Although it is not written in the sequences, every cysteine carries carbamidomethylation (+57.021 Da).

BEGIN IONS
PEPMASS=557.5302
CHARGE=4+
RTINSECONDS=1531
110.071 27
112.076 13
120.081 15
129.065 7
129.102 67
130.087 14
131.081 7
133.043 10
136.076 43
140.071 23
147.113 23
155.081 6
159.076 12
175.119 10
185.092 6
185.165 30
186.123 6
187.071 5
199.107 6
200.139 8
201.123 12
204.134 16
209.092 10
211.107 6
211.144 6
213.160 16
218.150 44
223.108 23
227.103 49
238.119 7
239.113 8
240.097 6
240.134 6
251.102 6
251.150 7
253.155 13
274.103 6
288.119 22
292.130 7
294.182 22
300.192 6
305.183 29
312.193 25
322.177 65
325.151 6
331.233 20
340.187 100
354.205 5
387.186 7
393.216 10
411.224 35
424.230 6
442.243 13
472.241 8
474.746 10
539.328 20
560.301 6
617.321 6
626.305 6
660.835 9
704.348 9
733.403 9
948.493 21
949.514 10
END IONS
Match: VLSYQQTSSDAVSQYKHTGK 0.99
PTMs: none
Calculated mass: 2226.0917 Da
Bond coverage: 11 of 19
Measured neutral mass: 2226.092 Da
Residues whose order the peaks leave open: V1-L2, Y4-T7, D10-V12, S13-Q14, Y15-K16
Identified fragments: 110.071: immonium H, 129.102: y1-H2O+, 130.087: y1-NH3+, 136.076: immonium Y, 147.113: y1+, 185.165: a2+, 186.123: y2-H2O+, 204.134: y2+, 213.160: b2+, 274.103: internal SDA, 300.192: b3+, 305.183: y3+, 424.230: y4-H2O+, 442.243: y4+, 474.746: y8++, 617.321: y11++, 660.835: y12++, 704.348: y13++, 733.403: y6+, 948.493: y8+

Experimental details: Experimental condition: run type: standard. How were the ions fragmented? By HCD. The peptides are synthetic standards.